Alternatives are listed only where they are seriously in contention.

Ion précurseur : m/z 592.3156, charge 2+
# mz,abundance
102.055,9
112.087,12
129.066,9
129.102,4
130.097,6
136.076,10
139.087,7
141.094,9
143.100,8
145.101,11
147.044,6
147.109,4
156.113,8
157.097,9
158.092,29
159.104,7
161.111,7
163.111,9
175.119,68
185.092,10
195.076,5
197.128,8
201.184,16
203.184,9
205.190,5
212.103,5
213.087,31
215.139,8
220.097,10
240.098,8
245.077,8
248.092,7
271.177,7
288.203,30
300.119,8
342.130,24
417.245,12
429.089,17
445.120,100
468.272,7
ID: [+304.2054]-YSPDELR, 0.95 or [+304.2054]-AFEDELR, 0.05
Calculated monoisotopic mass: 1182.6188 Da
Precursor mass error: -1.8 ppm
Share of listed intensity explained: 38%
Backbone bonds with an ion: 4 of 6
Measured neutral mass: 1182.617 Da
What each peak is (first sequence): 102.06 E immonium; 112.09 R-NH3 immonium; 136.08 Y immonium; 158.09 y1-NH3; 175.12 y1; 271.18 y2-NH3; 288.20 y2; 300.12 int(SPD); 342.13 int(PDE); 417.25 y3; 468.27 b1

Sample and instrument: The analysed material came from Rattus rattus. Recorded for this sample: material: INS-1E insulinoma cells; strain: INS-1E. Protease used: trypsin. Measured on LTQ Orbitrap Velos (HCD).